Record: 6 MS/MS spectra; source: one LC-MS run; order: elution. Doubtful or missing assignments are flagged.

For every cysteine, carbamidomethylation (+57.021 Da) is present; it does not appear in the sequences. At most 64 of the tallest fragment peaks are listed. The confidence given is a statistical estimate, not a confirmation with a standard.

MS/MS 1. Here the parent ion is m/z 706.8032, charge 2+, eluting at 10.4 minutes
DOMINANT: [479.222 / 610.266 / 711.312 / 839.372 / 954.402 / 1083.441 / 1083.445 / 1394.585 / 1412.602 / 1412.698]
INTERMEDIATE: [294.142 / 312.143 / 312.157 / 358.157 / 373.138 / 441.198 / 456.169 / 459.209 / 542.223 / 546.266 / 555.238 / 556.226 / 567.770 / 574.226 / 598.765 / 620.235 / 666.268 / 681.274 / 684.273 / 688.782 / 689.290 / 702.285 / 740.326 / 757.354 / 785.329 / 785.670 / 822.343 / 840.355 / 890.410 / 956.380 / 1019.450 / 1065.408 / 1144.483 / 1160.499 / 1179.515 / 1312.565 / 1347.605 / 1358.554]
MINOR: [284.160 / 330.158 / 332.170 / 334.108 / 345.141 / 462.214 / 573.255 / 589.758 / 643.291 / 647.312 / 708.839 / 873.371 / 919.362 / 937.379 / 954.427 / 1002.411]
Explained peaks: {"312.16": "b3-H2O", "330.16": "b3", "345.14": "DQT internal", "358.16": "LED internal", "441.20": "b4-H2O", "459.21": "b4", "479.22": "y4", "542.22": "y9 2+", "546.27": "y5-CH4SO", "556.23": "b5-H2O", "574.23": "b5", "589.76": "y10-H2O 2+", "598.77": "y10 2+", "610.27": "y5", "647.31": "y6-CH4SO", "684.27": "b6-H2O", "702.29": "b6", "711.31": "y6", "785.33": "b7-H2O", "822.34": "y7-NH3", "839.37": "y7", "937.38": "y8-NH3", "954.40": "y8", "1065.41": "y9-H2O", "1083.45": "y9", "1179.52": "y10-NH3", "1412.60": "precursor"}
What it could be:
#1 ESLEDQTMNM[+15.9949]AK (prob. 0.98)
Modified residues: oxidation on M10
Molecular formula: C55H93N15O24S2
Mass error: -2.9 ppm
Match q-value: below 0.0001
Source protein: L-fucose isomerase (fucI, B2UN39)
Residues: 23-34
Order taken from the database: E1-S2, N9-K12

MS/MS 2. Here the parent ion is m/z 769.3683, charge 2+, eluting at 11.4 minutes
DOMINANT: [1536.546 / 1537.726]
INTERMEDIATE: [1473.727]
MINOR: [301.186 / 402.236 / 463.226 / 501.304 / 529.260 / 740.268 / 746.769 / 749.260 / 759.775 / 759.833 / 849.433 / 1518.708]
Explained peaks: {"301.19": "y3", "402.24": "y4", "501.30": "y5", "1537.73": "precursor"}
What it could be:
#1 [-17.0265]-QPAEM[+15.9949]SGHSLVTPGK (prob. 0.60)

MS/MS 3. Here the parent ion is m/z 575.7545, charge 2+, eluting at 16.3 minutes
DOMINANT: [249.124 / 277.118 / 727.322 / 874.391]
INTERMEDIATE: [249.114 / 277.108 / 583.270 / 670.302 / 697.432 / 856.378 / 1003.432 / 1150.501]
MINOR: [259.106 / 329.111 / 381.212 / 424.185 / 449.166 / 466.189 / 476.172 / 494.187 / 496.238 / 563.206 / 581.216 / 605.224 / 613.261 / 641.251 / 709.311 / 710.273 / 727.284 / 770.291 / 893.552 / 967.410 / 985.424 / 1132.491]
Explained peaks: {"249.12": "a2", "259.11": "b2-H2O", "277.12": "b2", "381.21": "y3", "424.19": "b3", "496.24": "y4", "583.27": "y5", "670.30": "y6", "709.31": "y7-H2O", "727.32": "y7", "770.29": "b7", "856.38": "y8-H2O", "874.39": "y8", "985.42": "y9-H2O", "1003.43": "y9", "1150.50": "precursor"}
What it could be:
#1 FEFGSSDFSK (prob. 0.99)
Modified residues: none
Molecular formula: C53H71N11O18
Mass error: -3.0 ppm
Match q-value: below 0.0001
Source protein: Thioredoxin domain-containing protein (Amuc_2057, B2UP96)
Residues: 104-113
Order taken from the database: F8-K10

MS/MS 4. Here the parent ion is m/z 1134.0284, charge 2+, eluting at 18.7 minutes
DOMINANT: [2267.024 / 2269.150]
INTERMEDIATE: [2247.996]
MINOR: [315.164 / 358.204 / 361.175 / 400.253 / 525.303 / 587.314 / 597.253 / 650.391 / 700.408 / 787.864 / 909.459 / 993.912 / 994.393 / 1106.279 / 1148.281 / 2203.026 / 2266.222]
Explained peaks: {"315.16": "b3", "597.25": "y5", "2267.02": "precursor"}
What it could be:
#1 VNTLLHM[+15.9949]AYGYYDLGDYDK (prob. 0.60)

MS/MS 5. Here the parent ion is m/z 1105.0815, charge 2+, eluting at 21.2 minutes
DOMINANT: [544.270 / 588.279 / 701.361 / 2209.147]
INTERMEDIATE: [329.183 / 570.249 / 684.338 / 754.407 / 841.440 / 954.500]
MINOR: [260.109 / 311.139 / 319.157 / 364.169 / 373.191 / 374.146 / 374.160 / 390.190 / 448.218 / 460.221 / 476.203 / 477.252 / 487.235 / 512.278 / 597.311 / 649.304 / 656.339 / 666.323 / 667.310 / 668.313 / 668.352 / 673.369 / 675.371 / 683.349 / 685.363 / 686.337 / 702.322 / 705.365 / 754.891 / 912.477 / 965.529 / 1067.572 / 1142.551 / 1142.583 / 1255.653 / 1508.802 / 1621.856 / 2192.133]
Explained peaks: {"319.16": "y3", "329.18": "b3", "373.19": "MQI internal", "374.15": "NMQ internal", "460.22": "b4", "487.24": "NMQI internal", "544.27": "y6", "588.28": "b5", "673.37": "a6", "683.35": "b6-H2O", "684.34": "b6-NH3", "701.36": "b6", "754.41": "y8", "754.89": "y16 2+", "841.44": "y9", "912.48": "y10", "954.50": "b9", "1067.57": "b10", "1142.58": "y12", "1255.65": "y13", "1508.80": "y16", "1621.86": "y17", "2209.15": "precursor"}
What it could be:
#1 ITNMQIPGVITEASPIPGADGK (prob. 0.99)
Modified residues: none
Molecular formula: C96H161N25O32S
Mass error: +1.1 ppm
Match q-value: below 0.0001
Source protein: HlyD family efflux transporter periplasmic adaptor subunit (Amuc_0694, B2UPZ6)
Residues: 343-364
Order taken from the database: I1-N3, P7-V9, T11-E12, P15-I16, P17-A19, D20-K22

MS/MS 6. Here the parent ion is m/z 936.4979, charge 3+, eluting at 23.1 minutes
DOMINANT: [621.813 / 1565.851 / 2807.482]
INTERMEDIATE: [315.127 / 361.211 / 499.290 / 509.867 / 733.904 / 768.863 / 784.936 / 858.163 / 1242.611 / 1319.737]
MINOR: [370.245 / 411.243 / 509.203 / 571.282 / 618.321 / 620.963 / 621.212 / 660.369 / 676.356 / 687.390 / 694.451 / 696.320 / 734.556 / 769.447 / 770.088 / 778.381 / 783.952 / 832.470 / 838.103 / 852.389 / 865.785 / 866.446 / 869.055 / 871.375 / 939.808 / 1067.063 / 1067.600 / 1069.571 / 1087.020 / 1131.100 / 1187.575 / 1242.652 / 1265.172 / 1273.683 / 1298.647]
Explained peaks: {"499.29": "b5", "621.81": "y11 2+", "660.37": "b12 2+", "733.90": "b13 2+", "865.79": "y23 3+", "1067.06": "b19 2+", "1131.10": "b21 2+", "1242.61": "y11", "1265.17": "b23-NH3 2+", "1273.68": "b23 2+", "1319.74": "b12", "1565.85": "b14", "2807.48": "precursor"}
What it could be:
#1 IVSQAPEDRPILFVPDQNLGAWVSR (prob. 0.90)
Modified residues: none
Molecular formula: C127H199N35O37
Mass error: -1.7 ppm
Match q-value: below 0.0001
Source protein: Quinolinate synthase (Amuc_2150, B2UPT0)
Residues: 137-161
Order taken from the database: I1-V2, S3-A5, P6-L12, P15-L19, G20-A21, W22-V23, S24-R25

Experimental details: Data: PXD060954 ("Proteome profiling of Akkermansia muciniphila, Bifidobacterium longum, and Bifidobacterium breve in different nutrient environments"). The analysed material came from Akkermansia muciniphila ATCC BAA-835. Cell pellets lysed in 8 M urea, reduced, FASP alkylation and trypsin digestion, C18 ZipTip desalting; nanoElute C18 (25 cm Aurora) separation on a timsTOF Pro in positive DDA-PASEF mode; spectral counting (NSAF) quantification. Sample conditions: strain: ATCC BAA-835; treatment: monoculture; medium: BHI base medium; material: cell pellet; time: 24 h. The enzyme used for digestion was trypsin. Measured on timsTOF Pro.